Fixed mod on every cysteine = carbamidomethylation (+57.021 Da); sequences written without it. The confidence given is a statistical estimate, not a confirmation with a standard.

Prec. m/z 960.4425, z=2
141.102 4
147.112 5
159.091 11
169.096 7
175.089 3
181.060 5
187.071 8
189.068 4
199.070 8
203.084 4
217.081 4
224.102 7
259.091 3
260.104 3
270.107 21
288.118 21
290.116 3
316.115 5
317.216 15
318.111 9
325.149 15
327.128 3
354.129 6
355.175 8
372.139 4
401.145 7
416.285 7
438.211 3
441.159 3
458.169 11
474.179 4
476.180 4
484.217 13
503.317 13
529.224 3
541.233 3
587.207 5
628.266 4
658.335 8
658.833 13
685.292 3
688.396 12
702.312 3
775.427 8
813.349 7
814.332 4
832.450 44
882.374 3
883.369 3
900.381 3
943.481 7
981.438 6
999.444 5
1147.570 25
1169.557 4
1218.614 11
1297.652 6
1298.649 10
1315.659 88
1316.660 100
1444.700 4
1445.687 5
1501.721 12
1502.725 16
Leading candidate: ESAMGEPAWEGSGQSVGLK, probability 0.99
Modified residues: none | Calculated monoisotopic mass: 1918.8731 Da | Error: -1.4 ppm | Share of listed intensity explained: 80% | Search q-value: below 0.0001 | From protein: Actin-modulator (MEDL_13851, A0A8S3QXW2) | Location: 31-49 | Taxon: Mytilus edulis | Order taken from the database: E1-S2, W9-E10, G13-Q14, G17-L18
Identified fragments: y1 at 147.112, y3 at 317.216, y4 at 416.285, y5 at 503.317, y7 at 688.396, y8 at 775.427, y9 at 832.450, y11 at 1147.570, y12 at 1218.614, y13 at 1315.659, y13++ at 658.335, y14 at 1444.700, y15 at 1501.721, b2 at 217.081, b3 at 288.118, b5 at 476.180, y10-H2O at 943.481, y13-H2O at 1297.652, b2-H2O at 199.070, b3-H2O at 270.107, b4-H2O at 401.145, b5-H2O at 458.169, b6-H2O at 587.207, internal-PA-CO at 141.102, internal-PA at 169.096, internal-AM-CO at 175.089, internal-GE at 187.071, internal-MG at 189.068, internal-AM at 203.084, internal-AMG at 260.104, internal-SAM at 290.116, internal-MGE at 318.111, internal-PAW at 355.175, internal-EPAW at 484.217, internal-PAWEGS at 628.266, imm. W at 159.091, y13 iso1 at 1316.660, y15 iso1 at 1502.725

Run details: The biological material was derived from Mytilus edulis. Conditions of this sample: material: digestive gland mitochondria; extract: phosphoprotein enrichment; treatment: normoxic control. Proteolytic enzyme: trypsin. Instrument = Q Exactive.